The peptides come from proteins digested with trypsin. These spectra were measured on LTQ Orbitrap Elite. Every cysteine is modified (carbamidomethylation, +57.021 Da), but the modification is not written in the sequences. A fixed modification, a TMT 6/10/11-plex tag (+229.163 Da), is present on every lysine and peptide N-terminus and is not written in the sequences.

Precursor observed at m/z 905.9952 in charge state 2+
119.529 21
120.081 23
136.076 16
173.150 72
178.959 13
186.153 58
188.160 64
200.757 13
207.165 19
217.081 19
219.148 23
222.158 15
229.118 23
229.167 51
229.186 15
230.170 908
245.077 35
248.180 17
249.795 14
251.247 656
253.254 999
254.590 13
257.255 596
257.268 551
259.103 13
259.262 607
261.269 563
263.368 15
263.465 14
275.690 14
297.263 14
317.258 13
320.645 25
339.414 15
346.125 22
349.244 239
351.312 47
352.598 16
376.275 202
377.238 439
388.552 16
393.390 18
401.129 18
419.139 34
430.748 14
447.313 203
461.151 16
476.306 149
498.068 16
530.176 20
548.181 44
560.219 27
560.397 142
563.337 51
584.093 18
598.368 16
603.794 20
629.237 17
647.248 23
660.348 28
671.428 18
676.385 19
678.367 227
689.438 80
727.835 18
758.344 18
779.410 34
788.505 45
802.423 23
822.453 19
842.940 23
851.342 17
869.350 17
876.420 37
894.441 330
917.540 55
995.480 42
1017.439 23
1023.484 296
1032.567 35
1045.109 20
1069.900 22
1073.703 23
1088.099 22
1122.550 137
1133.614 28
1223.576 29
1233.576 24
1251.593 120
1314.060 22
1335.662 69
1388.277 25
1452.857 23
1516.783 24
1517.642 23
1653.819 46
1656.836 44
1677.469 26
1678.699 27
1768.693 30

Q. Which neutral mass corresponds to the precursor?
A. Applying (m/z − 1.00728) × 2 yields 1809.976 Da.

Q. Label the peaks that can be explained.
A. [(230.170, "whole tag"), (377.238, "b1"), (894.441, "b6"), (1023.484, "b7"), (349.244, "a1"), (678.367, "b4"), (447.313, "y2"), (376.275, "y1"), (476.306, "b2"), (560.397, "y3"), (1122.550, "b8"), (1251.593, "b9"), (689.438, "y4"), (917.540, "y6"), (563.337, "b3"), (788.505, "y5"), (995.480, "a7"), (876.420, "b6-H2O"), (1032.567, "y7"), (419.139, "internal SDTD"), (779.410, "b5"), (1133.614, "y8"), (660.348, "b4-H2O"), (1233.576, "b9-H2O"), (120.081, "F immonium"), (346.125, "internal TDE"), (671.428, "y4-H2O"), (461.151, "internal DTDE")]

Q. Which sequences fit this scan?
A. FVSDTDEVELAK - 99%

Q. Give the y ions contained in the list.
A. y1, y2, y3, y4, y5, y6, y7 and y8.

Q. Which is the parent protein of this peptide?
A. Eukaryotic translation initiation factor 2 subunit 1 (MGAL_10B055447, A0A8B6DKW8), residues 294 to 305.